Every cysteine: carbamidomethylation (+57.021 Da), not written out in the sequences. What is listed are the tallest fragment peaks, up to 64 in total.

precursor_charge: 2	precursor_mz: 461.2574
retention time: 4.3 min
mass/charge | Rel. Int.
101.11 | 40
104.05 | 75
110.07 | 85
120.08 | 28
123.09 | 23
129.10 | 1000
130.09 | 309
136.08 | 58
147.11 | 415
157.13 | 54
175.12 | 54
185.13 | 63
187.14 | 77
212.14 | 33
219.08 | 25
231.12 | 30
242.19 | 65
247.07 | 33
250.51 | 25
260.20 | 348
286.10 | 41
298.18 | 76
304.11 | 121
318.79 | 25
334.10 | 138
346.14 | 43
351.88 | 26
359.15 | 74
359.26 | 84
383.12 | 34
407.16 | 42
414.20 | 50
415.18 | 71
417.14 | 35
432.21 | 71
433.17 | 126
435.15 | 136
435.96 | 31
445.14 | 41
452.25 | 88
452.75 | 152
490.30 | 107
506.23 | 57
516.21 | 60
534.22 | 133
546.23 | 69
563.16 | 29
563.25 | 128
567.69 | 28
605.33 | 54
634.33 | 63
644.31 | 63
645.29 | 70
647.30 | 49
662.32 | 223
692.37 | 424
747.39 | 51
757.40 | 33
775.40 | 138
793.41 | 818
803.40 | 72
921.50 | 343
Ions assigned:
147.11	y1 +K
260.20	y2 +L
359.26	y3 +V
490.30	y4 +M
605.33	y5 +D
692.37	y6 +S
793.41	y7 +T
432.21	b4
563.25	b5 +M
662.32	b6 +V
775.40	b7 +L
129.10	y1-H2O
130.09	y1-NH3
242.19	y2-H2O
212.14	b2-H2O
414.20	b4-H2O
415.18	b4-NH3
644.31	b6-H2O
645.29	b6-NH3
757.40	b7-H2O
101.11	a1
634.33	a6
452.25	parent-H2O 2+
452.75	parent-NH3 2+
921.50	parent
219.08	int(DM-CO)
231.12	int(MV)
247.07	int(DM)
286.10	int(TSD-H2O)
304.11	int(TSD)
334.10	int(SDM)
346.14	int(DMV)
433.17	int(SDMV)
435.15	int(TSDM)
104.05	immonium M
Best match: KTSDMVLK (confidence 0.99)
Modified residues: none
Matched intensity: 81%
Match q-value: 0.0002
Observed mass: 920.500 Da

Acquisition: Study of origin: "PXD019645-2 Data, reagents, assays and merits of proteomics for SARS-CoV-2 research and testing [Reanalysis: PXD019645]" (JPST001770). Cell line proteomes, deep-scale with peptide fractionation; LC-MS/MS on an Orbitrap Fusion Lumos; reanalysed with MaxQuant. Digestion of the proteins employed trypsin. MS used: Orbitrap Fusion Lumos.